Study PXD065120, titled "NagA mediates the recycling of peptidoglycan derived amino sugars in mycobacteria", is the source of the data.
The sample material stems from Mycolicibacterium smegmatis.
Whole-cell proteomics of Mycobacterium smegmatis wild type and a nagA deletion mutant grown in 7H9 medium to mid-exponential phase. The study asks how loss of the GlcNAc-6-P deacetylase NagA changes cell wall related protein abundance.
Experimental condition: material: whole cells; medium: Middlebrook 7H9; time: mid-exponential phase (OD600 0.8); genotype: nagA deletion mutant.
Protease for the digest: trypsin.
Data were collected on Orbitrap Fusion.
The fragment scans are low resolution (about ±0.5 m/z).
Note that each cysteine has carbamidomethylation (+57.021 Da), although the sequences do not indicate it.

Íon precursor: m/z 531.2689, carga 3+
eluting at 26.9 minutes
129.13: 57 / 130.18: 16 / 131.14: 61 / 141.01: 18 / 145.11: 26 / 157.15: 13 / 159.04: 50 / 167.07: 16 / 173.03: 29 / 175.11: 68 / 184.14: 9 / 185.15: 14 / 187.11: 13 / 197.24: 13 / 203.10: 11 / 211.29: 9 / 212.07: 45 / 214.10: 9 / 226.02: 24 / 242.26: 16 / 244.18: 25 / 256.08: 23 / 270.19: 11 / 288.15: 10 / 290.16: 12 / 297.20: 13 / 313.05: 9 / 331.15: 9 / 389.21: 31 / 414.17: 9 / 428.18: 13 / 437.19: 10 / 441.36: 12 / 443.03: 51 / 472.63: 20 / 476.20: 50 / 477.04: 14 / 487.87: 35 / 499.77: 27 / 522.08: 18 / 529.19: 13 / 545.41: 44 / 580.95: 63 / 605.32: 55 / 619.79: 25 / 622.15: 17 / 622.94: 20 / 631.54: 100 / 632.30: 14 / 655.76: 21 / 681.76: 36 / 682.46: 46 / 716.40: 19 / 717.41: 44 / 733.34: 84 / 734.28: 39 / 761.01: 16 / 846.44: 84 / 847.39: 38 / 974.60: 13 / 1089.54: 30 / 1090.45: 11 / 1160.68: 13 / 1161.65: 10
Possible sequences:
  ASATTADKLQESVDR | 99%
Modified residues: none
Calculated monoisotopic mass: 1590.7849 Da
Mass error: -0.0 ppm
Matched intensity: 62%
Bonds covered: 14 of 14
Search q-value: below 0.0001
Source protein: Transcriptional regulator, TetR family protein (MSMEG_0859, A0QQS3)
Taxon: Mycolicibacterium smegmatis
Observed mass: 1590.785 Da
Order not shown by the fragments: none
Peaks accounted for: a2 at 131.14, b2-H2O at 141.01, b2 at 159.04, y1 at 175.11, b3-H2O at 212.07, y2 at 290.16, b4-H2O at 313.05, b4 at 331.15, y3 at 389.21, b5-H2O at 414.17, y4 at 476.20, y4 13C at 477.04, y8 2+ at 487.87, y9 2+ at 545.41, y10 2+ at 580.95, y5 at 605.32, y11 2+ at 631.54, y12 2+ at 681.76, y13 2+ at 717.41, y6 at 733.34, y6 13C at 734.28, y14 2+ at 761.01, y7 at 846.44, y7 13C at 847.39, y8 at 974.60, y9 at 1089.54, y9 13C at 1090.45, y10 at 1160.68, y10 13C at 1161.65